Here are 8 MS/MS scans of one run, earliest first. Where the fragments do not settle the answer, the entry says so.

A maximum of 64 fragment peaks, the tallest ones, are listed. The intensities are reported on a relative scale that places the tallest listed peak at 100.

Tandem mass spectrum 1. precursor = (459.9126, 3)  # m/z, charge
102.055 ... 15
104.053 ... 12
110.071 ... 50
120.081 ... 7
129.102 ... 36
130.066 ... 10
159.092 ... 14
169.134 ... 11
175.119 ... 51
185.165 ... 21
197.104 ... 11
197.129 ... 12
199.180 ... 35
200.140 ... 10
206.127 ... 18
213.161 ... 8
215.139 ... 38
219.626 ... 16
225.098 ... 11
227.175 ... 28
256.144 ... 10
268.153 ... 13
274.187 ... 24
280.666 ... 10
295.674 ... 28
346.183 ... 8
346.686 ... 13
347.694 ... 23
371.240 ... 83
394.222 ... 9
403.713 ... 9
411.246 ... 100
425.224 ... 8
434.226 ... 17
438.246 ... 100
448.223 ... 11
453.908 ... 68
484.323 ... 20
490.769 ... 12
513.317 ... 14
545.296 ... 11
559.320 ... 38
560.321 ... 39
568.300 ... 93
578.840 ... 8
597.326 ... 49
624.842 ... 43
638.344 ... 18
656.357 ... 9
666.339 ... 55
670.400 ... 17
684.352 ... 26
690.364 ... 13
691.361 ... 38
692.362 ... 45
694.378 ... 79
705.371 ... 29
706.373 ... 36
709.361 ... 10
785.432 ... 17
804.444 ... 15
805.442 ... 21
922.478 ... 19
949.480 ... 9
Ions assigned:
175.119  y1 +R
274.187  y2 +V
411.246  y3 +H
206.127  y3²⁺
597.326  y4 +W
694.378  y5 +P
347.694  y5²⁺
922.478  y7 +PM
568.300  y9²⁺ +GR
624.842  y10²⁺ +L
684.352  b6
394.222  y3-NH3
438.246  b4-H2O
219.626  b4-H2O²⁺
268.153  b5-H2O²⁺
666.339  b6-H2O
949.480  b8-H2O
102.055  a1
215.139  a2
656.357  a6
453.908  parent-H2O³⁺
104.053  imm M
110.071  imm H
159.092  imm W
Plausible peptides:
* ELGRPMPWHVR (confidence 0.99)
Cleavages seen: 8 of 10
From protein: 4-diphosphocytidyl-2-C-methyl-D-erythritol kinase (ispE, B2URD5)
Protein positions: 75-85
Observed mass: 1376.716 Da
Order taken from the database: G3-R4, P5-M6

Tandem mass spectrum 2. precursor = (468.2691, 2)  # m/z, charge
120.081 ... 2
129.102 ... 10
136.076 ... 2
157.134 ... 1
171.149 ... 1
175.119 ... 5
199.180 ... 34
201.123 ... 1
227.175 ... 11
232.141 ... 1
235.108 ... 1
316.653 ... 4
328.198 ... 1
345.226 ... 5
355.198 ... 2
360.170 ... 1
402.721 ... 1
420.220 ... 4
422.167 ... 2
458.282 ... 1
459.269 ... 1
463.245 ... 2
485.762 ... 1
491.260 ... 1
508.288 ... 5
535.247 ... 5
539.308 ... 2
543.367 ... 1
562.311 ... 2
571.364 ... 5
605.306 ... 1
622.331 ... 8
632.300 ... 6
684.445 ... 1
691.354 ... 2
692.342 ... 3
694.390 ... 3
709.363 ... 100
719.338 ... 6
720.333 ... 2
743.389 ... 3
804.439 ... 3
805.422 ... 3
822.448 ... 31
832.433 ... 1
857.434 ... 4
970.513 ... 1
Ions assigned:
175.119  y1 +R
345.226  y3 +GI
508.288  y4 +Y
622.331  y5 +N
709.363  y6 +S
822.448  y7 +L
227.175  b2 +IL
328.198  y3-NH3
491.260  y4-NH3
605.306  y5-NH3
691.354  y6-H2O
692.342  y6-NH3
804.439  y7-H2O
805.422  y7-NH3
402.721  y7-H2O²⁺
199.180  a2
459.269  parent-H2O²⁺
201.123  internal-LS
422.167  internal-SNYG
136.076  imm Y
Plausible peptides:
* ILSNYGIR (confidence 0.50)
* LLSNYGIR (confidence 0.50)
The I/L forms fit the peaks equally well.
Observed mass: 934.524 Da
Probable co-eluting peptide: KVVMIISPDSTGR, charge 3, m/z 468.26; its peaks: y2 232.141, y4 420.220, b4 458.282, y5 535.247, b5 571.364, y6 632.300, b6 684.445

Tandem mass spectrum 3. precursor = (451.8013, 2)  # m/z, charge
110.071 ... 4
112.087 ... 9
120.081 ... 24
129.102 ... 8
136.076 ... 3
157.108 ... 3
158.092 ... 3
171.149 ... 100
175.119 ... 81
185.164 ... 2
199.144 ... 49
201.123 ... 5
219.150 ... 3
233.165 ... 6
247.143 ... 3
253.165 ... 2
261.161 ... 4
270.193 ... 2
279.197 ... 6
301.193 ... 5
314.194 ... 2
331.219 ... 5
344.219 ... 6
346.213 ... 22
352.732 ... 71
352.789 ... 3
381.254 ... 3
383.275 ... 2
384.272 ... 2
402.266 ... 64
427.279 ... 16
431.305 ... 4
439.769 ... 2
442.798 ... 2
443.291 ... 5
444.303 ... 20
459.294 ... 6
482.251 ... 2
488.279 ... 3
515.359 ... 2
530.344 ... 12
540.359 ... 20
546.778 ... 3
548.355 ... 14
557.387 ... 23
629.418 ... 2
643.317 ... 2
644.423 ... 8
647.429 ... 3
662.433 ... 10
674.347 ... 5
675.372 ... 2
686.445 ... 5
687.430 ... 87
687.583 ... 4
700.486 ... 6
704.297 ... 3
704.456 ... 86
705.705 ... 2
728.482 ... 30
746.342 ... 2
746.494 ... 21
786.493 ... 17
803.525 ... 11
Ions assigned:
175.119  y1 +R
331.219  y2 +R
444.303  y3 +I
557.387  y4 +I
279.197  y4²⁺
704.456  y5 +F
352.732  y5²⁺
803.525  y6 +V
402.266  y6²⁺
199.144  b2 +VV
346.213  b3 +F
459.294  b4 +I
728.482  b6 +IR
157.108  y1-H2O
158.092  y1-NH3
314.194  y2-NH3
427.279  y3-NH3
540.359  y4-NH3
687.430  y5-NH3
344.219  y5-NH3²⁺
786.493  y6-NH3
171.149  a2
700.486  a6
442.798  parent-H2O²⁺
443.291  parent-NH3²⁺
219.150  internal-VF-CO
233.165  internal-FI-CO
247.143  internal-VF
261.161  internal-FI
270.193  internal-IR
383.275  internal-IIR
530.344  internal-FIIR
112.087  imm R-NH3
120.081  imm F
Plausible peptides:
* VVFIIRR (confidence 0.99)
Cleavages seen: 6 of 6
From protein: Nucleotidyl transferase domain-containing protein (Amuc_0031, B2UL89)
Protein positions: 37-43
Observed mass: 901.588 Da
Order taken from the database: none

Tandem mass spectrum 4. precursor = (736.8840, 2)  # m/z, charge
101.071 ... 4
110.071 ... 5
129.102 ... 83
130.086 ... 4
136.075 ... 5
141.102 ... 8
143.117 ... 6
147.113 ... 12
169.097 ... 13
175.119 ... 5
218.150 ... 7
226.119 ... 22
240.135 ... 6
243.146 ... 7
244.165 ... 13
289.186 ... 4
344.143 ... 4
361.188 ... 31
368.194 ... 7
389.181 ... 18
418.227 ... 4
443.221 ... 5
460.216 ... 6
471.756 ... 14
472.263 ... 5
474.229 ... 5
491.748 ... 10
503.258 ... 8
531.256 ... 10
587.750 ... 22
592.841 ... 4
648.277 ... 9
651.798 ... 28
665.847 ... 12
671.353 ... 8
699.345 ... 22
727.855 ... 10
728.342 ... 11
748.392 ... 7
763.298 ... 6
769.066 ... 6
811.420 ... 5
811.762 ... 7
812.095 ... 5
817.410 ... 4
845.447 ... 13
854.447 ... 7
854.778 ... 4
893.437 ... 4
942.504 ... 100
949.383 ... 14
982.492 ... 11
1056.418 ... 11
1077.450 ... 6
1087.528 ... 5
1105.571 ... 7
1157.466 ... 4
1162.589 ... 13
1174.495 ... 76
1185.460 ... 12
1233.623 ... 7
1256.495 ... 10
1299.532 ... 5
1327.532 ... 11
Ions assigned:
147.113  y1 +K
244.165  y2 +P
748.392  y7
845.447  y8 +P
942.504  y9 +P
471.756  y9²⁺
1105.571  y10 +Y
1162.589  y11 +G
1233.623  y12 +A
665.847  y13²⁺ +P
240.135  b3 +AAP
368.194  b5 +AG
531.256  b6 +Y
129.102  y1-H2O
130.086  y1-NH3
503.258  a6
226.119  internal-PAG
389.181  internal-PAGY
136.075  imm Y
Plausible peptides:
* AAPAGYPPNYGGIPK (confidence 0.99)
Cleavages seen: 9 of 14
From protein: exo-alpha-sialidase (Amuc_1547, B2ULI1)
Protein positions: 76-90
Observed mass: 1471.753 Da
Order taken from the database: N9-I13

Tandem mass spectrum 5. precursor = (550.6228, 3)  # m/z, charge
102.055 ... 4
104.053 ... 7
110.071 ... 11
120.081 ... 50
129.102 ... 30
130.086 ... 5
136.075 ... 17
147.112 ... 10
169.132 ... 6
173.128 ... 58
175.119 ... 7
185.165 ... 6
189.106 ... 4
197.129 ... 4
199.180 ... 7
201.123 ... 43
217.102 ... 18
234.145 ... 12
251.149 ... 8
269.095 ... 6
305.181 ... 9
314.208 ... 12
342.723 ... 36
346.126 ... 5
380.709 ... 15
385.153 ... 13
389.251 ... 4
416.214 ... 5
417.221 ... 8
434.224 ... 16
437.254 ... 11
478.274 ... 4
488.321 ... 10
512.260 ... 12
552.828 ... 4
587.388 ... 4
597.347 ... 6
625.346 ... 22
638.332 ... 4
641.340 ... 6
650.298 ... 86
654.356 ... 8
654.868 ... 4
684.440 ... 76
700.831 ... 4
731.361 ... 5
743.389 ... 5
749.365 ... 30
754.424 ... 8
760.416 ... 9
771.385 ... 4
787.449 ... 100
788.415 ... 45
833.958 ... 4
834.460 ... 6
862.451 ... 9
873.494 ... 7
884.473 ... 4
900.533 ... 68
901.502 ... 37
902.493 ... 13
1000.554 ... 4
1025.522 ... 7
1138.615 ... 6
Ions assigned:
147.112  y1 +K
234.145  y2 +S
305.181  y3 +A
434.224  y4 +E
650.298  y6 +TD
749.365  y7 +V
862.451  y8 +L
1025.522  y9 +Y
638.332  y11²⁺ +HL
512.260  b4
625.346  b5 +L
788.415  b6 +Y
901.502  b7 +L
1000.554  b8 +V
129.102  y1-H2O
130.086  y1-NH3
416.214  y4-H2O
731.361  y7-H2O
743.389  y13-NH3²⁺
771.385  b6-NH3
884.473  b7-NH3
597.347  a5
760.416  a6
873.494  a7
314.208  internal-LVT
346.126  internal-TDE
478.274  internal-NLHL
102.055  imm E
110.071  imm H
120.081  imm F
136.075  imm Y
Plausible peptides:
* FNLHLYLVTDEASK (confidence 0.99)
Cleavages seen: 10 of 13
From protein: Thiamine-phosphate synthase (thiE, B2UP54)
Protein positions: 4-17
Observed mass: 1648.847 Da
Order taken from the database: F1-L3, T9-D10

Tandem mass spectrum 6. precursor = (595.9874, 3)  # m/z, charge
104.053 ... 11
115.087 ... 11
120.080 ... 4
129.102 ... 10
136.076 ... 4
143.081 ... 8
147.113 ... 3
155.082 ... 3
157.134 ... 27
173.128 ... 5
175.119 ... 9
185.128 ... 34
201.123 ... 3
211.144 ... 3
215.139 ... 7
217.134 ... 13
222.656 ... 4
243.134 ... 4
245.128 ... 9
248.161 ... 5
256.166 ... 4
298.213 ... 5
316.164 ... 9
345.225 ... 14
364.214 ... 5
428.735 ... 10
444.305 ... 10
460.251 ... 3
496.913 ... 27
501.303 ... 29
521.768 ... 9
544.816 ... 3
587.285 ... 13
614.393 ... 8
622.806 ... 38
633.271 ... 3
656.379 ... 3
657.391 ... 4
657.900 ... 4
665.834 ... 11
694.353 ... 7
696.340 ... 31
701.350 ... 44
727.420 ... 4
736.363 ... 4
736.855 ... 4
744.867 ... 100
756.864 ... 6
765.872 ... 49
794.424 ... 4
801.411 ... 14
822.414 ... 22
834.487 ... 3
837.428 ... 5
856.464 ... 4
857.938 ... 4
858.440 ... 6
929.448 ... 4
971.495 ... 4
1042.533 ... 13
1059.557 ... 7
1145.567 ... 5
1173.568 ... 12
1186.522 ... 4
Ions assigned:
175.119  y1 +R
444.305  y3 +IR
222.656  y3²⁺
656.379  y5 +PD
727.420  y6 +A
364.214  y6²⁺
856.464  y7 +E
428.735  y7²⁺
971.495  y8 +D
1042.533  y9 +A
521.768  y9²⁺
1173.568  y10 +M
587.285  y10²⁺
622.806  y11²⁺ +A
696.340  y12²⁺ +F
744.867  y13²⁺ +P
496.913  y13³⁺
801.411  y14²⁺ +L
185.128  b2 +AL
298.213  b3 +L
157.134  a2
211.144  internal-LP
217.134  internal-PF-CO
245.128  internal-PF
316.164  internal-PFA
633.271  internal-PFAMAD
104.053  imm M
120.080  imm F
Plausible peptides:
* ALLPFAMADEAPDIRR (confidence 0.90)
Cleavages seen: 12 of 15
From protein: Uncharacterized protein (Amuc_1272, B2URL2)
Protein positions: 93-108
Observed mass: 1784.940 Da
Order taken from the database: A1-L2, P12-D13, I14-R15

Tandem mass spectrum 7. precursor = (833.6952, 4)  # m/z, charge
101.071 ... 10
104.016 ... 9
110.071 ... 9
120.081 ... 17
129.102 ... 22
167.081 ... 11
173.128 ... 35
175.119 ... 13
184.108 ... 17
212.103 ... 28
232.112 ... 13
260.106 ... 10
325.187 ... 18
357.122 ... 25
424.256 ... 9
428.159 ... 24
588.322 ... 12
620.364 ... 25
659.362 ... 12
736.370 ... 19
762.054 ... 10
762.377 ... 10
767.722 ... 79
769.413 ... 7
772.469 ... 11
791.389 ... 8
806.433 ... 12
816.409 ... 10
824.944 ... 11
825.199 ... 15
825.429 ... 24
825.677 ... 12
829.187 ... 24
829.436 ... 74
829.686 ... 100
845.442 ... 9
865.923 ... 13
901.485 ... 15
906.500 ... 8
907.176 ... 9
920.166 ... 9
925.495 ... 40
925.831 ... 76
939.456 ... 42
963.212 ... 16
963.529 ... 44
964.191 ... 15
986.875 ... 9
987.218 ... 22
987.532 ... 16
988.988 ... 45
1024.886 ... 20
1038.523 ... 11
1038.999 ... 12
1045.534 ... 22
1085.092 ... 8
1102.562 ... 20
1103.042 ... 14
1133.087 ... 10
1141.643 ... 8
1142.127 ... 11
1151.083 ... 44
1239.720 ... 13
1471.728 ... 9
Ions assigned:
175.119  y1 +R
588.322  y4 +HYL
659.362  y5 +A
901.485  y7 +EL
1239.720  y10 +PLK
620.364  y10²⁺
1085.092  y18²⁺
1141.643  y19²⁺ +L
906.500  y23³⁺
925.495  y24³⁺ +G
963.212  y25³⁺ +L
986.875  y26³⁺ +A
1024.886  y27³⁺ +N
260.106  b2 +QM
357.122  b3-NH3
428.159  b4-NH3
1038.523  b19-NH3²⁺
101.071  a1
232.112  a2
829.187  parent-H2O⁴⁺
829.436  parent-NH3⁴⁺
110.071  imm H
829.686  parent-NH3⁴⁺ 13C
925.831  y24³⁺ 13C
987.218  y26³⁺ 13C
Plausible peptides:
* QMNALGALNHLMTNRQEGIPLKELAHYLR (confidence 0.90)
Cleavages seen: 12 of 28
From protein: Transcriptional regulator, MarR family (Amuc_2028, B2UP67)
Protein positions: 45-73
Observed mass: 3330.752 Da
Order taken from the database: Q1-M2, A7-H10, M12-I19, P20-K22, E23-L24, H26-L28

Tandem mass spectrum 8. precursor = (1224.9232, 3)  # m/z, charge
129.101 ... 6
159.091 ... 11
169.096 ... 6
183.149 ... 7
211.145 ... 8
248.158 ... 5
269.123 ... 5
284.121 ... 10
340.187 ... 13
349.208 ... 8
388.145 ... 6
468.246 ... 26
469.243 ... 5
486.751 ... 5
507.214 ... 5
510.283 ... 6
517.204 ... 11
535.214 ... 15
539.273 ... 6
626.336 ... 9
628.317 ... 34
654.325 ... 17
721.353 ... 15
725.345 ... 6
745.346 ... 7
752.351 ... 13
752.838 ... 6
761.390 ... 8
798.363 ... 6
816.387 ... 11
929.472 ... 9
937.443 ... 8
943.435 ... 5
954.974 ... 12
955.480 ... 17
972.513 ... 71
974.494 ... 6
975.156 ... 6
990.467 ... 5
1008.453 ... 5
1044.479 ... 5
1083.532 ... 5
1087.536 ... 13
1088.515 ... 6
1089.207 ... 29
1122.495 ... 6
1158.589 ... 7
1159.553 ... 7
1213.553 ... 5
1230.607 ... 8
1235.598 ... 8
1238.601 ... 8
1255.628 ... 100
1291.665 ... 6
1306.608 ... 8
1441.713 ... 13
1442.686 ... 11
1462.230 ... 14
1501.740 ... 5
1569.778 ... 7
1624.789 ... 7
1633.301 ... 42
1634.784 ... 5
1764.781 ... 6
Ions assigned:
248.158  y2 +TK
349.208  y3 +T
972.513  y9
486.751  y9²⁺
1087.536  y10 +D
1158.589  y11 +A
1255.628  y12 +P
628.317  y12²⁺
1441.713  y13 +W
721.353  y13²⁺
1569.778  y14 +Q
954.974  y17²⁺ +PLE
388.145  b5
535.214  b6 +F
745.346  b8 +PL
816.387  b9 +A
929.472  b10 +L
1044.479  b11 +D
1764.781  b19
129.101  y1-H2O
955.480  y9-NH3
1238.601  y12-NH3
1306.608  y25-NH3²⁺
1634.784  y31-NH3²⁺
517.204  b6-H2O
798.363  b9-H2O
169.096  internal-AP
183.149  internal-PL-CO
211.145  internal-PL
269.123  internal-PNG
284.121  internal-PAD
340.187  internal-PLE
468.246  internal-PLEQ
654.325  internal-PLEQW
159.091  imm W
Plausible peptides:
* GGGDTFPLALDSGSSLSMAPLEQWPADPNGNQLTTK (confidence 0.90)
Cleavages seen: 15 of 35
From protein: Aspartyl protease (Amuc_0473, B2UNU1)
Protein positions: 200-235
Observed mass: 3671.748 Da
Order taken from the database: G1-T5, P7-L8, S12-A19, P20-E22, P28-L33, T35-K36

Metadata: Species sampled: Akkermansia muciniphila ATCC BAA-835. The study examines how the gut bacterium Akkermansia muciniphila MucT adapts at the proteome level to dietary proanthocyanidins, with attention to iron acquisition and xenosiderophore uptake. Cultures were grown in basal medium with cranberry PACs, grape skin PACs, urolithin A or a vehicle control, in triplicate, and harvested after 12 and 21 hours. Cell pellets lysed by sonication in Tris buffer, proteins reduced, alkylated and trypsin digested; peptides analysed by nanoLC-MS/MS on an nLC1000 with an Orbitrap Exploris 480. Experimental condition: strain: MucT (ATCC BAA-835); material: cells; medium: basal medium; treatment: vehicle control; time: 12 h. The proteins were cleaved with trypsin. MS/MS on Orbitrap Exploris 480, fragmentation by HCD.